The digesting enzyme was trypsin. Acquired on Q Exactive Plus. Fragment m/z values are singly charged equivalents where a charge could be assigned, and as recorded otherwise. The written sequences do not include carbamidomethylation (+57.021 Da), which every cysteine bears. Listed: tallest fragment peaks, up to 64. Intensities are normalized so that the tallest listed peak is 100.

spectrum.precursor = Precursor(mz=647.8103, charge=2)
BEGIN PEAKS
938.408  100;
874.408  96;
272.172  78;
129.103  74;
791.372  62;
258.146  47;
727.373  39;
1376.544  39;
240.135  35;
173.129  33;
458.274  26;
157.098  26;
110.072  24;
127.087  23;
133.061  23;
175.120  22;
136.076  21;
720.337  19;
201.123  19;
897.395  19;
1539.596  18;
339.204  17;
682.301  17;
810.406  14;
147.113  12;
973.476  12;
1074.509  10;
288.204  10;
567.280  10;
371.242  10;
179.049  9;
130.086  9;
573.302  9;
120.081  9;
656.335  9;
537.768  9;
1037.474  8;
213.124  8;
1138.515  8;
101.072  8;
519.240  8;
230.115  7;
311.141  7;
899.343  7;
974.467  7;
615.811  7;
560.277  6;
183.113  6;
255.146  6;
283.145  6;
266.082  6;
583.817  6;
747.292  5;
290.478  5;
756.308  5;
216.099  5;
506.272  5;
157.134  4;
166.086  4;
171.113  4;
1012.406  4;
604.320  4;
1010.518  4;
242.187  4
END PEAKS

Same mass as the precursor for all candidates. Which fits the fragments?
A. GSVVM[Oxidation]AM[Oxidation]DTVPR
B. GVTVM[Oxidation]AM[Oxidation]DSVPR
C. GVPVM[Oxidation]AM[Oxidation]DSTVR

GVTVM[Oxidation]AM[Oxidation]DSVPR, listed as B.

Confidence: 0.99
Assignments:
| m/z | ion |
|---|---|
| 129.103 | a2 |
| 157.098 | b2 |
| 173.129 | internal VT-CO |
| 175.120 | y1 |
| 183.113 | internal VT-H2O |
| 201.123 | internal VT |
| 240.135 | b3-H2O |
| 255.146 | y2-NH3 |
| 258.146 | b3 |
| 272.172 | y2 |
| 339.204 | b4-H2O |
| 371.242 | y3 |
| 458.274 | y4 |
| 519.240 | y9 2+ |
| 573.302 | y5 |
| 615.811 | precursor-CH4SO 2+ |
| 656.335 | y6-CH4SO |
| 720.337 | y6 |
| 727.373 | y7-CH4SO |
| 791.372 | y7 |
| 874.408 | y8-CH4SO |
| 938.408 | y8 |
| 973.476 | y9-CH4SO |
| 1037.474 | y9 |
| 1138.515 | y10 |